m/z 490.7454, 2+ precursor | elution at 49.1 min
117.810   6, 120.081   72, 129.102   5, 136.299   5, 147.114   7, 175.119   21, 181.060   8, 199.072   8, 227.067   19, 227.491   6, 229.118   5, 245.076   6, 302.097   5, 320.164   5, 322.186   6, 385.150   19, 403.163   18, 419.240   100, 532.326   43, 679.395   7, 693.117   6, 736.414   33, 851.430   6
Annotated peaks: 419.24 = y3; 120.08 = imm(F); 532.33 = y4; 736.41 = y6; 175.12 = y1; 227.07 = b2-H2O; 679.40 = y5; 851.43 = y7; 245.08 = b2; 322.19 = y2; 302.10 = b3
First choice: EN(+0.98)GFLPFR
Certainty: confident, 98%
Chemical formula: C46H65N11O13; Mass error: -0.1 ppm; Share of listed intensity explained: 77%; Bond coverage: 7 of 7; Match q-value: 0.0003; Protein: Dual specificity protein kinase CLK1 (CLK1, P49759); Protein positions: 254-261

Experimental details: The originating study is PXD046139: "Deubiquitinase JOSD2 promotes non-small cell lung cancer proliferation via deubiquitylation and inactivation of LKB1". Sample source (organism): Homo sapiens. Experimental condition: material: cell lysate affinity pull-down. enzyme=trypsin. Setup: Q Exactive Plus, HCD.